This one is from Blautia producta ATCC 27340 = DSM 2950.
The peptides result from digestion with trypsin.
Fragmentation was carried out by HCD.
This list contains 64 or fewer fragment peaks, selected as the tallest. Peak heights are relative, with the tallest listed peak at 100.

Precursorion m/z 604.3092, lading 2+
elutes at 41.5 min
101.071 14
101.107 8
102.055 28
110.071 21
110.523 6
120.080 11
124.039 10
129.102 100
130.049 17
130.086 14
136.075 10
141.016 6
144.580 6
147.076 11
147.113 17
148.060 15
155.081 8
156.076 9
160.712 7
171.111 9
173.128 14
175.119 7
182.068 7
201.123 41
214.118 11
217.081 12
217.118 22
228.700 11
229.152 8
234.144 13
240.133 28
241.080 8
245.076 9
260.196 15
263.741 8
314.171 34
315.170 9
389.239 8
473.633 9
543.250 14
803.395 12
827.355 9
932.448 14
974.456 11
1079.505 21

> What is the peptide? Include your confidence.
{"KFELFGHDSK": "near certain, 99%"}

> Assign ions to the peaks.
mz,ion
101.107,a1
102.055,imm. E
110.071,imm. H
120.080,imm. F
129.102,y1-H2O
130.086,y1-NH3
147.113,y1
217.118,y2-NH3
234.144,y2
543.250,y5
803.395,y7
932.448,y8
974.456,b8
1079.505,y9

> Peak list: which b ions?
b8.

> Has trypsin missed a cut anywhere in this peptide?
1 altogether: after K1.